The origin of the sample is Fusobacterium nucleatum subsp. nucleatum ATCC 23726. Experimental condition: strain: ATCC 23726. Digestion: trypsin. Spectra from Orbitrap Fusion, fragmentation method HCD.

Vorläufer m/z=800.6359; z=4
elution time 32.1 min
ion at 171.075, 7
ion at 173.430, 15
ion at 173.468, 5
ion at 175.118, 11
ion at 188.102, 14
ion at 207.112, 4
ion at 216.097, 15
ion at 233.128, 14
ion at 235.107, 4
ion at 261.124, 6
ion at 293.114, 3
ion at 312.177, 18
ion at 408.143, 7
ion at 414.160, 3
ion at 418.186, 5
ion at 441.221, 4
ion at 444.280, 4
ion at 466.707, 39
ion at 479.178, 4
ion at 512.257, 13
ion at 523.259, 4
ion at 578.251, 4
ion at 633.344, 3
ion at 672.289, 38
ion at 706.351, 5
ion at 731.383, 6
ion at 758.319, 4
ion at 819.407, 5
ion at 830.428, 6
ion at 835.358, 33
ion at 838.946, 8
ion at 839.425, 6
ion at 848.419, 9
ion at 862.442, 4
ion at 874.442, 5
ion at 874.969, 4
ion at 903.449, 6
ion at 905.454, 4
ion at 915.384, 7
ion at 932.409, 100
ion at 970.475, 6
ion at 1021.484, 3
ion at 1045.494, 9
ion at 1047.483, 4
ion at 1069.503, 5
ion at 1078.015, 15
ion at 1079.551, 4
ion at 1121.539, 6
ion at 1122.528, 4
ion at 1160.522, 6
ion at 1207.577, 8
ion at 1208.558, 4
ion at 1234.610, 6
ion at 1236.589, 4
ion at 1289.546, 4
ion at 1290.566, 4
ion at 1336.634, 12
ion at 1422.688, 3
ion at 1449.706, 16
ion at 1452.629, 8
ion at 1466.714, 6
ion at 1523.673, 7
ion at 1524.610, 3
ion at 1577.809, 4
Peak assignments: y1 at 175.118, a2 at 188.102, int(AY-CO) at 207.112, b2 at 216.097, int(PY-CO) at 233.128, int(AY) at 235.107, int(PY) at 261.124, int(YE) at 293.114, y2 at 312.177, int(YED) at 408.143, b4-H2O at 414.160, y6^2 at 418.186, y3 at 441.221, y7^2 at 466.707, int(AYED) at 479.178, y4 at 512.257, y5 at 672.289, b7-H2O at 830.428, y6 at 835.358, b14^2 at 838.946, b7 at 848.419, b15^2 at 874.442, y7-NH3 at 915.384, y7 at 932.409, y8 at 1045.494, b18-NH3^2 at 1069.503, b18^2 at 1078.015, y9 at 1160.522, b10 at 1207.577, y10 at 1289.546, b11 at 1336.634, b12 at 1449.706, y11 at 1452.629, y12 at 1523.673, b13 at 1577.809
Peptide: NTSEFIRPFDEIKVAYEDIPYC(cam)AEHR
Posterior probability: 99%
Precursor error: +2.0 ppm
Share of listed intensity explained: 76%
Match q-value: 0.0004
Precursor neutral mass: 3198.514 Da